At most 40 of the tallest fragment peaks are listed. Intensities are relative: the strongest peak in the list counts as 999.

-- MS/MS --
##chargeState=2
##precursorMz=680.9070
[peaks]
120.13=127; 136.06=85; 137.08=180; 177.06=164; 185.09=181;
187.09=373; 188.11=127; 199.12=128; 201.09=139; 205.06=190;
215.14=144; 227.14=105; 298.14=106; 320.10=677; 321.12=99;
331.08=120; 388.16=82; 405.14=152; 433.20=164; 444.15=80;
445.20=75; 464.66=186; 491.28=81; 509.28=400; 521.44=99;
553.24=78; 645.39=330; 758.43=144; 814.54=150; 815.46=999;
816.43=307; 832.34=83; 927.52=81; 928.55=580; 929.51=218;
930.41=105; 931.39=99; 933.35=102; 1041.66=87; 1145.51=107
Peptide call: GFDILGIK[+8.0142]PVQR[+10.0083]
Confidence in the match: almost certain
Calculated monoisotopic mass: 1359.7993 Da; Precursor mass error: +0.1 ppm; Matched intensity: 68%; Bonds covered: 8 of 11; Taxon: Homo sapiens; Stretches of unproven order: G1-F2, P9-Q11
Peaks accounted for: immonium F 120.13, a2 177.06, y1 185.09, b2-H2O 187.09, b2 205.06, b3 320.10, a4 405.14, b4 433.20, y4-H2O 491.28, y4 509.28, y9++ 521.44, y5 645.39, y6 758.43, y7 815.46, y7 iso1 816.43, y8 928.55, y8 iso1 929.51, y9 1041.66

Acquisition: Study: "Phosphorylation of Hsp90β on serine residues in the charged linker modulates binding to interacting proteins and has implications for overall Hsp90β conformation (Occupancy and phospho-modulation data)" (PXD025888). The sample derives from Homo sapiens. The mass spectrometer used for acquisition was Orbitrap Fusion. Fragment masses are of low resolution, good to about 0.5 m/z.